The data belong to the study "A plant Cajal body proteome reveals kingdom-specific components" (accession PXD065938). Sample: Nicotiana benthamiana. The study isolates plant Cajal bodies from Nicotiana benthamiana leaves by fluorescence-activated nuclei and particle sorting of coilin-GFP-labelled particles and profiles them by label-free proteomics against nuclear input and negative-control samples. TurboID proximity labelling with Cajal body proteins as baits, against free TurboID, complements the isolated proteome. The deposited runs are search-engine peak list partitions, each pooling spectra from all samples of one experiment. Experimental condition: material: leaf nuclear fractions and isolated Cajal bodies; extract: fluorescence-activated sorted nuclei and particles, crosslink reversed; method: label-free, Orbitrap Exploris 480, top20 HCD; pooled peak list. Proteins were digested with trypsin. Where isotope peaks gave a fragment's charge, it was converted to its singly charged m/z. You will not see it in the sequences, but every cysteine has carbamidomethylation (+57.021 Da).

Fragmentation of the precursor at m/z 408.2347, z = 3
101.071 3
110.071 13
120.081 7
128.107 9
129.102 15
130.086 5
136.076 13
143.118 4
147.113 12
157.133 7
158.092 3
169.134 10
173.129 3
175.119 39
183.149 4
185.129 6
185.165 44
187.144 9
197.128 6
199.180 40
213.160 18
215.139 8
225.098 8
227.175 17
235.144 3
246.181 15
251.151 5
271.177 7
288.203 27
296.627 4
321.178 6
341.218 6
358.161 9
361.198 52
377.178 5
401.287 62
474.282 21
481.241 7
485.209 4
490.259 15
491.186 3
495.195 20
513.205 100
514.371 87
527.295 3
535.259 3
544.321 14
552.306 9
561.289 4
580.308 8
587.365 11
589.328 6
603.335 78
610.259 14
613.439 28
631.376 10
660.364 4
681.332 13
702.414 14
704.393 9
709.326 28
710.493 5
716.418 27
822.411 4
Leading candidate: SHGSSGPVIIIR - 99%
Mods: none
Molecular formula: C53H91N17O16
Theoretical neutral mass: 1221.6830 Da
Intensity explained: 57%
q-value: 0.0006
Stretches of unproven order: S1-H2, G3-G6
Ion assignments:
ion	m/z
imm(H)	110.071
y_1-NH3	158.092
internal PV-CO	169.134
y_1	175.119
internal VI-CO	185.165
internal PV	197.128
internal II-CO	199.180
internal VI	213.160
b_2	225.098
internal II	227.175
y_2-NH3	271.177
y_2	288.203
b_7-H2O 2+	296.627
y_3	401.287
a_6	485.209
b_6-H2O	495.195
b_6	513.205
y_4	514.371
b_7	610.259
y_5	613.439
a_8	681.332
b_8	709.326
y_6	710.493
b_9	822.411